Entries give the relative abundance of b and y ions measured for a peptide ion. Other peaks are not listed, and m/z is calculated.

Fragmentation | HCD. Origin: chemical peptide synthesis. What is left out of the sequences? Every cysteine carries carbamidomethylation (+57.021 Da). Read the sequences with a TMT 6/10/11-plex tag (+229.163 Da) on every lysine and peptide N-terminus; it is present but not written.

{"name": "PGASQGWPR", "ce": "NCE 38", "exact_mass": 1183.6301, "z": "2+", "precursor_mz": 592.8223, "mz_array": [727.394,913.473,272.172,175.119,858.422,670.372,455.282,542.314,730.363,384.244,515.273], "intensity_array": [100,50,42,33,33,25,17,17,17,8,8], "label": ["b6","b7","y2","y1","y8","b5","b3","b4","y6","b2","y4"]}

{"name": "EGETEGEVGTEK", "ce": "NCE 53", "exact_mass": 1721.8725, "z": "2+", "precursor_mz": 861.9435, "mz_array": [359.213,545.277,416.234,376.276,646.325,775.367,832.389,505.318,961.431,606.366,663.387,762.456], "intensity_array": [100,62,53,37,18,15,13,10,8,4,4,3], "label": ["b1","b3","b2","y1","b4","b5","b6","y2","b7","y3","y4","y5"]}

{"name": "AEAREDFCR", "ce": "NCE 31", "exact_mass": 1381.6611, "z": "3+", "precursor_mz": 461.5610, "mz_array": [477.217,451.232,430.250,482.218,175.119,604.782,524.767,597.245,726.288,329.198,501.287,301.207,335.150,393.719,241.613], "intensity_array": [100,73,58,38,29,19,17,15,14,10,9,8,6,4,1], "label": ["y7 2+","b6 2+","b2","y3","y1","b8 2+","b7 2+","y4","y5","b4 2+","b3","b1","y2","b5 2+","y3 2+"]}

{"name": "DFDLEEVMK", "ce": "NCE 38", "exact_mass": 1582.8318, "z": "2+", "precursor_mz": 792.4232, "mz_array": [607.292,345.197,376.276,507.316,978.462,849.419,606.385,720.377,977.554,735.427,1077.530,492.266,864.470,1208.571,1239.649,1092.581], "intensity_array": [100,54,47,40,37,28,23,19,19,18,18,13,11,6,6,5], "label": ["b3","b1","y1","y2","b6","b5","y3","b4","y6","y4","b7","b2","y5","b8","y8","y7"]}

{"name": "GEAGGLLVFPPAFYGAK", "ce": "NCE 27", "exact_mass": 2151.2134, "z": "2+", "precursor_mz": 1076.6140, "mz_array": [1079.609,1073.619,926.551,1226.677,827.482,714.398,504.334,376.276,1325.745,667.398,982.556,416.234,487.271,814.466,1438.830,447.313,601.314,540.308,544.293,1170.672,1338.762,1665.957,885.503], "intensity_array": [100,91,59,33,29,19,12,11,9,8,8,7,7,6,5,4,4,3,3,2,2,2,1], "label": ["y8","b9","b8","y9","b7","b6","y3","y1","y10","y4","y7","b2","b3","y5","y11","y2","b5","y8 2+","b4","b10","b12","y14","y6"]}

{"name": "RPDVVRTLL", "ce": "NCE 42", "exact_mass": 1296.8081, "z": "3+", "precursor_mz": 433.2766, "mz_array": [299.679,132.102,349.213,398.748,700.472,193.639,601.403,502.335,598.351,912.551,245.186,386.271,697.419,796.488,815.499,242.166,456.779,251.671,408.253], "intensity_array": [100,15,15,14,13,12,11,6,6,6,3,3,3,3,3,2,2,1,1], "label": ["b3 2+","y1","b4 2+","b5 2+","y6","b1 2+","y5","y4","b3","y8","y2","b1","b4","b5","y7","b2 2+","y8 2+","y4 2+","y7 2+"]}

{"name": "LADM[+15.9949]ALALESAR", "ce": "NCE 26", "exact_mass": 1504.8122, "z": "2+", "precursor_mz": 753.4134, "mz_array": [529.318,977.508,333.188,343.254,1163.573,1173.639,175.119,414.291,931.512,860.475,1092.535,830.473,646.352,747.391,1044.596,1331.708,676.354,759.436,575.315,246.156,462.231,1260.671], "intensity_array": [100,55,38,38,29,25,21,20,18,15,12,10,9,9,9,8,7,7,6,5,4,4], "label": ["b3","y9","y3","b1","y11","b9","y1","b2","b7","b6","y10","y8","y6","b5","b8","b11","b4","y7","y5","y2","y4","b10"]}

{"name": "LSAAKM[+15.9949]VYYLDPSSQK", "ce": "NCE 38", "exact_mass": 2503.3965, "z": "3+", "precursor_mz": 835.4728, "mz_array": [775.451,376.276,343.254,465.313,591.366,890.478,678.398,504.334,669.896,865.484,501.323,572.361,807.970,538.831,588.365,430.286,388.229,1003.562,1166.625,751.428,929.618], "intensity_array": [100,28,16,16,12,11,10,9,9,9,8,8,8,7,7,6,5,5,5,4,4], "label": ["y5","y1","b1","b5 2+","y3","y6","y4","y2","b8 2+","b11 2+","b3","b4","b10 2+","b6 2+","b7 2+","b2","y5 2+","y7","y8","b9 2+","b5"]}